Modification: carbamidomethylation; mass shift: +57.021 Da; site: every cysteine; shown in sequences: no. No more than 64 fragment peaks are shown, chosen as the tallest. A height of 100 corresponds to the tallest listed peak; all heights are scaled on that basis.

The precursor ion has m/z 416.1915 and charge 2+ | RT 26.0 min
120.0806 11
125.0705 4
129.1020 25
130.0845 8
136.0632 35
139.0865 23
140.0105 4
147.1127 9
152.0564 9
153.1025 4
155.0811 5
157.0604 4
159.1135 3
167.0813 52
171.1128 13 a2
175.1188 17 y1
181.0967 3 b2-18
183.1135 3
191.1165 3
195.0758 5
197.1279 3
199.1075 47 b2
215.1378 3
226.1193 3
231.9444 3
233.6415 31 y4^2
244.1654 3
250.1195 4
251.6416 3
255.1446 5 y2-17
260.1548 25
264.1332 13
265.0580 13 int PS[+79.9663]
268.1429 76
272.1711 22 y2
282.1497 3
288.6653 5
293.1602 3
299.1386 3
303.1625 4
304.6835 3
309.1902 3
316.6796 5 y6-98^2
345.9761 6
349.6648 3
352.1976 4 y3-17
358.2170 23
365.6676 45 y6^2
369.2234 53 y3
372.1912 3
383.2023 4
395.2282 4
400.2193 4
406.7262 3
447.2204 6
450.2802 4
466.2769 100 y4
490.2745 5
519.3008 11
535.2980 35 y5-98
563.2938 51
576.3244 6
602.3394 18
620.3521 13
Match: TPS[+79.9663]PPPR (0.99)
Modifications: phosphorylation on S3; Chemical formula: C33H55N10O13P; Precursor error: -0.4 ppm; Explained intensity: 43%; Source protein: Serine/arginine repetitive matrix protein 1 (SRRM1, Q8IYB3); Protein's organism: Homo sapiens; Observed mass: 830.368 Da

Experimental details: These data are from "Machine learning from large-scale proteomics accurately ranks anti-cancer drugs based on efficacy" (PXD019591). The sample originates from Homo sapiens. Conditions of this sample: material: cancer cell line. Enzyme used for proteolysis: trypsin. Data were collected on Q Exactive Plus.